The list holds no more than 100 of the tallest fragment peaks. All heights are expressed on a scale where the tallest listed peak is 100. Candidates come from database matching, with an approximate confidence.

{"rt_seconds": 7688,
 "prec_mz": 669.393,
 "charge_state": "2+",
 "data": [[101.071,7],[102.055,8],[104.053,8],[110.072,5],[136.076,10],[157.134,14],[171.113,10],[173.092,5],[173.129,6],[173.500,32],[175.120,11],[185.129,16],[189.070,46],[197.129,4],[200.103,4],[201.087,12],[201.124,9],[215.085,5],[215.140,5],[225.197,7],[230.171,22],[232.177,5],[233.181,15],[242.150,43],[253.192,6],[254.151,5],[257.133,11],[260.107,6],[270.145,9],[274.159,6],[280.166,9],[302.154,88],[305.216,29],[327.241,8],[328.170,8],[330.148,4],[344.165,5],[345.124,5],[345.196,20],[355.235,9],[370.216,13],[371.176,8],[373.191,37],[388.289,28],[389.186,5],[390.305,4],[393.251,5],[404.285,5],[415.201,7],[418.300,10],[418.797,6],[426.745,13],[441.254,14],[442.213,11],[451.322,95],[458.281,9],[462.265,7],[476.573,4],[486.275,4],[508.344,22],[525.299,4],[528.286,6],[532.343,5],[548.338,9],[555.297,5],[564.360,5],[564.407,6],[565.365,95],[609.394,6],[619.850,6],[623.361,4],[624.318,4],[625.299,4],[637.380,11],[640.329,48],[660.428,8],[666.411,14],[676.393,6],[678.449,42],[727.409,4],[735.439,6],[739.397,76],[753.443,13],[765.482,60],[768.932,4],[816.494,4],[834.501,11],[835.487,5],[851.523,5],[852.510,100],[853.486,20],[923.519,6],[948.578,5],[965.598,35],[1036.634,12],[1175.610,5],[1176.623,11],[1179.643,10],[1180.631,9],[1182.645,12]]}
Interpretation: MGLALSSLNK[TMTpro]
Match confidence: 99%
Molecular formula: C52[13C]7H105N13[15N]2O17S | Share of listed intensity explained: 54% | Cleavages seen: 8 of 9 | Source protein: Small glutamine-rich tetratricopeptide repeat-containing protein alpha (Sgta, Q8BJU0) | Residues: 166-175 | Organism: Mus musculus | Precursor neutral mass: 1336.771 Da
Interpreted peaks:
  451.322 y1+
  565.365 y2+
  678.449 y3+
  765.482 y4+
  852.510 y5+
  965.598 y6+
  1036.634 y7+
  189.070 b2+
  302.154 b3+
  373.191 b4+
  486.275 b5+
  548.338 y2-NH3+
  834.501 y5-H2O+
  835.487 y5-NH3+
  948.578 y6-NH3+
  555.297 b6-H2O+
  274.159 a3+
  345.196 a4+
  458.281 a5+
  157.134 LA-CO internal
  171.113 GL internal
  173.129 LS-CO internal
  185.129 LA internal
  201.124 LS internal
  242.150 GLA internal
  355.235 GLAL internal
  104.053 immonium M
  305.216 intact tag

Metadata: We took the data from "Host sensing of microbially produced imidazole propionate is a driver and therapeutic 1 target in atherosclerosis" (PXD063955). The analysed material came from Mus musculus. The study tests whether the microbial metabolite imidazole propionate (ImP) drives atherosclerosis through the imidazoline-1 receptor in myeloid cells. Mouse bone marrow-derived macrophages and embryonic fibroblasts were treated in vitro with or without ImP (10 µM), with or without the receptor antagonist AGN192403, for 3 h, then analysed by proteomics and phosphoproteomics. The protease used was trypsin. The peptide ions were fragmented by HCD; the mass spectrometer was Orbitrap Fusion.